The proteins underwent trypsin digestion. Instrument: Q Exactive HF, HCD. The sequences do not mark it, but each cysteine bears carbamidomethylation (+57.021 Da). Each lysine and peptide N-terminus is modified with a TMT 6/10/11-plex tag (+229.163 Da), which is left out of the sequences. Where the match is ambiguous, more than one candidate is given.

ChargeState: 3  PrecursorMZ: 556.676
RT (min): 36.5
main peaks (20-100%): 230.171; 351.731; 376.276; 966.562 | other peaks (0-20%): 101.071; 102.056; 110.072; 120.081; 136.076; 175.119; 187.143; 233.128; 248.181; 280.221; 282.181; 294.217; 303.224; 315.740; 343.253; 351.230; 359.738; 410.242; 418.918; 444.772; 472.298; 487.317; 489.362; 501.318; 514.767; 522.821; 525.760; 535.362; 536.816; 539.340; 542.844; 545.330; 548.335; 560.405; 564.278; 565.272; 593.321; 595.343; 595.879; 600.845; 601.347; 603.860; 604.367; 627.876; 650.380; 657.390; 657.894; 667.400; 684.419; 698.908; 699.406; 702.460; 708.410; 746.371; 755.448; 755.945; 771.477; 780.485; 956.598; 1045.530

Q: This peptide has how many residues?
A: Number of residues: 7.

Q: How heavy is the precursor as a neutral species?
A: Result 1667.006 Da; calc: (m/z − 1.00728) × 3.

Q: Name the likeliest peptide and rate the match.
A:
  KN(+0.98)WIQYK (prob. 0.99)

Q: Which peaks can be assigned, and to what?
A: 101.071 is imm(Q), 136.076 is imm(Y), 230.171 is whole tag, 294.217 is b1^2, 351.731 is b2^2, 376.276 is y1, 444.772 is b3^2, 501.318 is b4^2, 539.340 is y2, 667.400 is y3, 702.460 is b2, 780.485 is y4, 966.562 is y5

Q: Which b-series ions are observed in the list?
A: b1, b2, b3 and b4.

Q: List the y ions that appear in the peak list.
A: y1, y2, y3, y4 and y5.

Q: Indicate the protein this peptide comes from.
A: Fibrinogen gamma chain (Fgg, P02680), residues 232 to 238.